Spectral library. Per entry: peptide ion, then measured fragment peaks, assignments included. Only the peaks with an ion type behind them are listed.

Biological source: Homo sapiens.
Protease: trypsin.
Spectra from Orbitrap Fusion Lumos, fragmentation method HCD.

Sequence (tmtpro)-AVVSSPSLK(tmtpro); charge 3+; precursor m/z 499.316
157.097	185	SP-CO internal
167.081	85	SP-H2O internal
185.092	161	SP internal
282.705	35	y2++
305.214	82	intact tag
348.256	29	a1
365.742	28	y4-H2O++
374.748	214	y4++
376.251	371	b1
447.325	51	a2
451.320	999	y1
475.320	903	b2
546.392	38	a3
564.404	461	y2
574.388	481	b3
633.425	73	y3-H2O
643.410	331	b4-H2O
651.436	609	y3
661.420	460	b4
720.458	77	a5
730.442	278	b5-H2O
748.451	171	b5
748.490	231	y4
835.524	26	y5
914.527	62	b7-H2O
932.537	39	b7
Match confidence: 0.99